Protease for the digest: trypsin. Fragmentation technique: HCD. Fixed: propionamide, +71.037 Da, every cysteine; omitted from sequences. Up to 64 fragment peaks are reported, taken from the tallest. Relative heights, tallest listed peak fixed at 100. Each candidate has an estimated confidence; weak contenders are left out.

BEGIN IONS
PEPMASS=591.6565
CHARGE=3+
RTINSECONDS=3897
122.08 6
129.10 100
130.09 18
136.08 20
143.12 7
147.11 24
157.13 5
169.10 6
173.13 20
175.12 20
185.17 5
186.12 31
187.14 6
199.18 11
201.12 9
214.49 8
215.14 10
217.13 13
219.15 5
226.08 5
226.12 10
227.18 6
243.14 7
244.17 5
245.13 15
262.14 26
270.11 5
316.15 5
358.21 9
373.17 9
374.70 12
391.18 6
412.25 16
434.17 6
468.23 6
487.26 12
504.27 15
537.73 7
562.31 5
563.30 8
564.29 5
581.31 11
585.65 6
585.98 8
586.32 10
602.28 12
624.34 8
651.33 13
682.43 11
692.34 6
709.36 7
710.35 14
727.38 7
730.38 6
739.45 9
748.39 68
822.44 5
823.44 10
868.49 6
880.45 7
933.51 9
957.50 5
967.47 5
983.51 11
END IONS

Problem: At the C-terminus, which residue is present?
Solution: Lysine (K).

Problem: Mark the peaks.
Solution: 147.11 y1 +K, 262.14 y2 +D, 391.18 y3 +E, 504.27 y4 +L, 651.33 y5 +F, 748.39 y6 +P, 374.70 y6²⁺, 933.51 y8 +GK, 129.10 y1-H2O, 130.09 y1-NH3, 373.17 y3-H2O, 730.38 y6-H2O, 226.08 b2-NH3, 581.31 b5-NH3, 709.36 b6-H2O, 710.35 b6-NH3, 822.44 b7-H2O, 823.44 b7-NH3, 880.45 b8-NH3, 585.65 p-H2O³⁺, 585.98 p-NH3³⁺, 358.21 int. PFL, 487.26 int. PFLE, 602.28 int. PFLED, 586.32 p-NH3³⁺ iso1

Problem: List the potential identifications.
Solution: QNNKLELGKPFLEDK 99%

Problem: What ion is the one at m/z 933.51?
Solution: The peak at m/z 933.51 belongs to y8, i.e. the last 8 residues (GKPFLEDK), charge 1+.

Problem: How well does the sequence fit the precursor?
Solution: From the calculated m/z, 591.6562, an error of +0.5 ppm follows.

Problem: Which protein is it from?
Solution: Ribosomal protein L21 (rpl21, G9FIE2, Phaeocystis antarctica), residues 45 to 59; it is shared, with other genes numbering 1.

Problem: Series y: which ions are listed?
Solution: y1, y2, y3, y4, y5, y6 and y8.